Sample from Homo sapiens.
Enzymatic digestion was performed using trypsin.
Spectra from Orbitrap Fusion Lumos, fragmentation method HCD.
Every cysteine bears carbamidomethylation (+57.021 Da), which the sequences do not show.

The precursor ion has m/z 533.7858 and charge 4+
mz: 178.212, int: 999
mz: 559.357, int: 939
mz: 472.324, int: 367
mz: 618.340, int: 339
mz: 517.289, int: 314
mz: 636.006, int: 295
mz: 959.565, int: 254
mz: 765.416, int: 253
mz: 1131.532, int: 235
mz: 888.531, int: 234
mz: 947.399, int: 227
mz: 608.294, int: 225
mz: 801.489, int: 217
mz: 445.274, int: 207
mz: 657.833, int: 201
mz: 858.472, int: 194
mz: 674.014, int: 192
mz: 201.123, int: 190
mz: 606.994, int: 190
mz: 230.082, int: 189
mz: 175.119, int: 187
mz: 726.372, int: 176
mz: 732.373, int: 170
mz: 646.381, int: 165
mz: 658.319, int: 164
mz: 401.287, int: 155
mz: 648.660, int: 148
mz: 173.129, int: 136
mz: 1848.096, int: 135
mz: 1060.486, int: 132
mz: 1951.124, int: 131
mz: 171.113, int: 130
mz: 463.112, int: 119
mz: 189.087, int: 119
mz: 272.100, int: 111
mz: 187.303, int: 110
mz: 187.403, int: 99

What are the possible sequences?
LSSEQEKEEIASK[GG]SALLR
Est. probability: 0.99

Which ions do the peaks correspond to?
y1 175.119, y3 401.287, y4 472.324, y5 559.357, y6 801.489, y7 888.531, y8 959.565, y14++ 858.472, b2 201.123, b9 1060.486, a2 173.129